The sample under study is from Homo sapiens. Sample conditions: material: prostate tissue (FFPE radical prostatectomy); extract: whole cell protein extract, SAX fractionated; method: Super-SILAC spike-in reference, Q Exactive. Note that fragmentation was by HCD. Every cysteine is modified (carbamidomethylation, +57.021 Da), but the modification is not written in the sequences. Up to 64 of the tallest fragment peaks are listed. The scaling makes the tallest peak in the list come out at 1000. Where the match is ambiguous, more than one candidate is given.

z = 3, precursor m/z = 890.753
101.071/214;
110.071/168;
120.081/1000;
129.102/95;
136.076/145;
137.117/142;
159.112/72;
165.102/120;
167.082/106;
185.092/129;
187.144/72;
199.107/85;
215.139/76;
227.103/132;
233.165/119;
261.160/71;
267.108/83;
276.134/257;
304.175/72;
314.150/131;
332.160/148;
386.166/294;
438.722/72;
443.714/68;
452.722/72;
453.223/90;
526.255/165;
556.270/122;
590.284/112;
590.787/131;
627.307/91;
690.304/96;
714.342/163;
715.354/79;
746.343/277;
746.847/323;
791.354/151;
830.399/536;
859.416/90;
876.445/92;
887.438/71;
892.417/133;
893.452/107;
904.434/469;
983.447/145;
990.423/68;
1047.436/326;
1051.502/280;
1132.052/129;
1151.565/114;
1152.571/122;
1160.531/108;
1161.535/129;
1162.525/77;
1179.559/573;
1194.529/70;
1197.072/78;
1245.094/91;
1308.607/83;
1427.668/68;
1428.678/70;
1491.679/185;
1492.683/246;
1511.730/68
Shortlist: {"FRCPETLFQPSFIGM[Oxidation]ESAGIHET": "99%"}
Modified residues: oxidation on M15; Molecular formula: C118H176N30O37S2; Monoisotopic mass: 2669.2254 Da; Residues the ladder does not order: F1-R2, C3-E5, P10-F12, M15-E16, G19-I20, H21-T23
Ions assigned:
120.081 → F immonium
1179.559 → b9
904.434 → b7
1047.436 → y10
746.847 → b12-H2O^2
386.166 → y3
1051.502 → b8
746.343 → y14^2
276.134 → int FQ
1492.683 → y14 M+1
101.071 → Q immonium
1491.679 → y14
110.071 → H immonium
526.255 → b8^2
714.342 → y7
791.354 → b6
332.160 → int PSF
983.447 → y10-CH4SO
227.103 → int PE
314.150 → int PSF-H2O
590.787 → b9^2 M+1
1161.535 → y11 M+1
185.092 → int PS
1152.571 → a9 M+1
556.270 → y5
233.165 → int LF-CO
1151.565 → a9
590.284 → b9^2
1160.531 → y11
167.082 → int PS-H2O
690.304 → b5
876.445 → a7
627.307 → y6
199.107 → int PE-CO
267.108 → int HE
1162.525 → b9-NH3
215.139 → int TL
304.175 → b2
187.144 → int TL-CO
452.722 → b7^2
261.160 → int LF
443.714 → b7-H2O^2
990.423 → y9